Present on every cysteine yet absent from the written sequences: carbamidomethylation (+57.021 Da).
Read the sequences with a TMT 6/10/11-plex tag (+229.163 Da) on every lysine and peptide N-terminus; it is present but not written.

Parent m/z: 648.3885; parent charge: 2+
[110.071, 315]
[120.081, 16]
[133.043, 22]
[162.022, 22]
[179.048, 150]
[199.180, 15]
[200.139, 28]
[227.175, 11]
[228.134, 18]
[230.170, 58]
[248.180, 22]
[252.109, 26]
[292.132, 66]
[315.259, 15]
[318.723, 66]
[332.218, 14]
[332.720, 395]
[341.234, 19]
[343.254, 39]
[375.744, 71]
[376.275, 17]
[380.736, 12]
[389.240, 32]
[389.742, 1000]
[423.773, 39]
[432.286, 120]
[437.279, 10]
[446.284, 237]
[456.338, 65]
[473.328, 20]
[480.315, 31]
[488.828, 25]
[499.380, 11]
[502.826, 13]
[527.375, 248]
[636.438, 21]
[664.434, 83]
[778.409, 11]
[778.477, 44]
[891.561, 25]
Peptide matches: {"ILAHNLILC": "likely", "ILAHNIILC": "unlikely"}
Assigned peaks (best match):
[110.071, 315] immonium H
[120.081, 16] ?
[133.043, 22] immonium C(cam)
[162.022, 22] ?
[179.048, 150] y1
[199.180, 15] LI-CO internal
[200.139, 28] NL-CO internal
[227.175, 11] LI internal
[228.134, 18] NL internal
[230.170, 58] whole tag
[248.180, 22] ?
[252.109, 26] HN internal
[292.132, 66] y2
[315.259, 15] a1
[318.723, 66] ?
[332.218, 14] ?
[332.720, 395] b4++
[341.234, 19] ?
[343.254, 39] b1
[375.744, 71] ?
[376.275, 17] ?
[380.736, 12] b5-H2O++
[389.240, 32] ?
[389.742, 1000] b5++
[423.773, 39] ?
[432.286, 120] ?
[437.279, 10] b6-H2O++
[446.284, 237] b6++
[456.338, 65] b2
[473.328, 20] ?
[480.315, 31] ?
[488.828, 25] ?
[499.380, 11] a3
[502.826, 13] b7++
[527.375, 248] b3
[636.438, 21] a4
[664.434, 83] b4
[778.409, 11] ?
[778.477, 44] b5
[891.561, 25] b6

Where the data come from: The sample analysed here came from Oreochromis niloticus niloticus. The sample: fraction: 10. Peptides were generated by digestion with trypsin. Acquisition: HCD on Q Exactive.